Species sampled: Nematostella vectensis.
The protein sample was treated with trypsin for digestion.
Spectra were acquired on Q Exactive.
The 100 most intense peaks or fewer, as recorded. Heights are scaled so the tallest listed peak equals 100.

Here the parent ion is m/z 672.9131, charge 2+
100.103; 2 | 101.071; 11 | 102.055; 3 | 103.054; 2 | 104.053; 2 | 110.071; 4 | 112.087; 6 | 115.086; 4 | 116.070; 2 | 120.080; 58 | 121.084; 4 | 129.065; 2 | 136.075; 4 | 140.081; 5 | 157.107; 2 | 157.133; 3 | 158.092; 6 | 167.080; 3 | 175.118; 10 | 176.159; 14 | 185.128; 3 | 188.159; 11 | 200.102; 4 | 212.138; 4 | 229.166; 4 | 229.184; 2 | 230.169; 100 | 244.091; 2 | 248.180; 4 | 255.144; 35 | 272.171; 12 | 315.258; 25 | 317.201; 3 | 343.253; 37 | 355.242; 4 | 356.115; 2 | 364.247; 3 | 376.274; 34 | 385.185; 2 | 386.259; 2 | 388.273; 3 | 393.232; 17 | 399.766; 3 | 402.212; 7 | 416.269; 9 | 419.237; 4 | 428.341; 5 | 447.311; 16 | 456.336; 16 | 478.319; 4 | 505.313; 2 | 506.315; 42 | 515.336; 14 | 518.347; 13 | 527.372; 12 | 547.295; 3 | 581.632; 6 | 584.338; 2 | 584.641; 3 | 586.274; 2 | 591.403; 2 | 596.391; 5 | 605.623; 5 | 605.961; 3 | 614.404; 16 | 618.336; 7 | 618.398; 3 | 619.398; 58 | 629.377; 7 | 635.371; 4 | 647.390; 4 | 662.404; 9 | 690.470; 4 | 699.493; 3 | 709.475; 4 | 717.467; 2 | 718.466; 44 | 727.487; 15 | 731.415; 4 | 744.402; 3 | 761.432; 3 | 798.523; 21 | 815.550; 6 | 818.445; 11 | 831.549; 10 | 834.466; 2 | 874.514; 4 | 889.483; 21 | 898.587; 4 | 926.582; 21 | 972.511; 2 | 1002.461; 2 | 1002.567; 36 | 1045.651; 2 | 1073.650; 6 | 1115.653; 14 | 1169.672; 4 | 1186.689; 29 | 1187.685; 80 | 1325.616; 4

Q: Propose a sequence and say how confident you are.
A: [TMT6plex]-LLASLAQFPR
ID confidence: confident
Not ruled out: none in contention

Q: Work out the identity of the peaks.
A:
Imm-Q 101.071
Imm-R-NH3 112.087
Imm-F 120.080
Imm-F iso1 121.084
y(1)-H2O 157.107
y(1)-NH3 158.092
y(1) 175.118
tag ion 230.169
y(2)-NH3 255.144
y(2) 272.171
a(1) 315.258
b(1) 343.253
y(3)-NH3 402.212
y(3) 419.237
a(2) 428.341
b(2) 456.336
b(3) 527.372
y(4) 547.295
b(4)-H2O 596.391
b(4) 614.404
y(5) 618.336
a(5) 699.493
b(5)-H2O 709.475
b(5) 727.487
y(6) 731.415
b(6) 798.523
y(7) 818.445
y(8) 889.483
a(7) 898.587
b(7) 926.582
y(9) 1002.567
a(8) 1045.651
b(8) 1073.650

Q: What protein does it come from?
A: Equilibrative nucleoside transporter 1 (NEMVEDRAFT_v1g233134, A7SFF0), residues 376 to 385.

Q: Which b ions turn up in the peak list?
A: b1, b2, b3, b4, b5, b6, b7 and b8.

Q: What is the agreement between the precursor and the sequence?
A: The theoretical value, m/z 672.9137, yields a relative error of -0.9 ppm.

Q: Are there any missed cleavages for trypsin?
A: Missed cleavages: none.